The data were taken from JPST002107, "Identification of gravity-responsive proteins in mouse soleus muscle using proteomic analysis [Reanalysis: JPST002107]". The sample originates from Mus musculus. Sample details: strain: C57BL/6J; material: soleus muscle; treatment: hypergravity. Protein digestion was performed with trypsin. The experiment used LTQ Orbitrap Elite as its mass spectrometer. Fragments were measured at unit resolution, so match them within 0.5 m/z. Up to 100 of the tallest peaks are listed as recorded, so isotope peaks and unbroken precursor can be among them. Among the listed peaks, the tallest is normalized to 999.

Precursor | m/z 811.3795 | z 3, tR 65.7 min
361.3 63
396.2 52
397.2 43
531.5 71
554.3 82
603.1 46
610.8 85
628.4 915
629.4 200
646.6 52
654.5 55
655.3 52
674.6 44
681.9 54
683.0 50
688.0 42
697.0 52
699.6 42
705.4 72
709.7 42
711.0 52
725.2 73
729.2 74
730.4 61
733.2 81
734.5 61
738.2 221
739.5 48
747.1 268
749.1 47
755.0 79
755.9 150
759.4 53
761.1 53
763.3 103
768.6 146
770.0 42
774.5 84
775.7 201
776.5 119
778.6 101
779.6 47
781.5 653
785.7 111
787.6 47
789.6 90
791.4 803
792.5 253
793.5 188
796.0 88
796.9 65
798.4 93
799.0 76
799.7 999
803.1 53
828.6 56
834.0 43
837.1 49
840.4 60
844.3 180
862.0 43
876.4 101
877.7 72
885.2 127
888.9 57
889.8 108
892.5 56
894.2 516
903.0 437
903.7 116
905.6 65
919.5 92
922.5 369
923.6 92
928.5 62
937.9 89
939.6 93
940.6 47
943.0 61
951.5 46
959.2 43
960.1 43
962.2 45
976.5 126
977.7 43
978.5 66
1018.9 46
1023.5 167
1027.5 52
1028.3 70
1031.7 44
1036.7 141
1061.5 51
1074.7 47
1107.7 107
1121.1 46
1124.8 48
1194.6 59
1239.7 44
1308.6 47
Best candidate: K[+58.0055]DLYANNVMSGGTTMYPGIADR
Estimated probability: 0.70
Peak annotations:
361.3 y3
554.3 b9++
628.4 y6
629.4 y6 isotope
705.4 b13++
747.1 b14-H2O++
755.9 b14++
763.3 b6
774.5 y7-NH3
778.6 y15++
791.4 y7
792.5 y7 isotope
892.5 y17++
894.2 b16-H2O++
903.0 b16++
922.5 y8
923.6 y8 isotope
951.5 b17++
976.5 b8
977.7 b8 isotope
1023.5 y9
1036.7 b19++
1194.6 b10
1308.6 b12